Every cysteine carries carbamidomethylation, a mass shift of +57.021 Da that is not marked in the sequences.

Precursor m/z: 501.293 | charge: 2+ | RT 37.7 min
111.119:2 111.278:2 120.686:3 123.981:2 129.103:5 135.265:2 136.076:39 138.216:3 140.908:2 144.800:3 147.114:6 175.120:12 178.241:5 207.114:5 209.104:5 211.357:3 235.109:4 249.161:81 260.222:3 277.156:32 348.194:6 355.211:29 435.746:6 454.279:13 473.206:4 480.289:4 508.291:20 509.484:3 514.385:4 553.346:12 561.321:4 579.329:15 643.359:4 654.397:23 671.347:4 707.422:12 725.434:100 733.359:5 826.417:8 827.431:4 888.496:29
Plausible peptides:
* LYATVVHAK	99%
PTMs: none; Elemental formula: C47H76N12O12; Calculated monoisotopic mass: 1000.5706 Da; Source protein: Fatty acid synthase (fasn-1, P91871); Location: 278-286; Neutral mass: 1000.571 Da; Residues the ladder does not order: H7-A8
Ion assignments:
111.119 2 ?
111.278 2 ?
120.686 3 ?
123.981 2 ?
129.103 5 y1-H2O+
135.265 2 ?
136.076 39 imm. Y
138.216 3 ?
140.908 2 ?
144.800 3 ?
147.114 6 y1+
175.120 12 ?
178.241 5 ?
207.114 5 int. YA-CO
209.104 5 int. HA
211.357 3 ?
235.109 4 int. YA
249.161 81 a2+
260.222 3 ?
277.156 32 b2+
348.194 6 b3+
355.211 29 y3+
435.746 6 y8-H2O++
454.279 13 y4+
473.206 4 ?
480.289 4 ?
508.291 20 ?
509.484 3 ?
514.385 4 ?
553.346 12 y5+
561.321 4 ?
579.329 15 ?
643.359 4 ?
654.397 23 y6+
671.347 4 ?
707.422 12 y7-H2O+
725.434 100 y7+
733.359 5 ?
826.417 8 ?
827.431 4 ?
888.496 29 y8+

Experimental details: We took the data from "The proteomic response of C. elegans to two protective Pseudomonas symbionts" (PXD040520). The sample was prepared from Caenorhabditis elegans. About 1,500 worms per replicate were lysed with SDS/guanidinium buffer, sonicated with glass beads, reduced, alkylated and digested by SP3. Label-free DDA HCD nanoLC-MS/MS used a 2 h gradient on a 50 cm C18 column with an Orbitrap Fusion Lumos. Experimental condition: material: whole body; genotype: wild type; treatment: Escherichia coli OP50 (control); time: 12 h post L4 (young adult); medium: peptone-free medium plates. Protease: trypsin. MS2 spectra: HCD, acquired on Orbitrap Fusion Lumos.